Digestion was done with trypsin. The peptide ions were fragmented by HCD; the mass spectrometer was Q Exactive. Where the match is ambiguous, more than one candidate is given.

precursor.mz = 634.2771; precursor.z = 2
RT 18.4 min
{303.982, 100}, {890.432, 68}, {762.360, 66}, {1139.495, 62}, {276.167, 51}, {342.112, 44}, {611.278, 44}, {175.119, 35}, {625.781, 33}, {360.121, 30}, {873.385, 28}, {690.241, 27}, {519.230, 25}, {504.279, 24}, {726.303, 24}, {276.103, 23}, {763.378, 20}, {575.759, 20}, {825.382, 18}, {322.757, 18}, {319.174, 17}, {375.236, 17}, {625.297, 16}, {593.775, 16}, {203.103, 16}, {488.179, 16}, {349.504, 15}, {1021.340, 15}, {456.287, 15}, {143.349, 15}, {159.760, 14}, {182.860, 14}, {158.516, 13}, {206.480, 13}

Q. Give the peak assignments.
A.
| m/z | ion |
|---|---|
| 175.119 | y1 |
| 276.167 | y2 |
| 375.236 | y3 |
| 504.279 | y4 |
| 762.360 | y6 |
| 519.230 | y8 2+ |
| 360.121 | b3-H2O |
| 488.179 | b4-H2O |
| 203.103 | a2 |

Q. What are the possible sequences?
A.
- ETM[Oxidation]QEEEVTR - 99%

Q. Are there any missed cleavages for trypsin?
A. None present.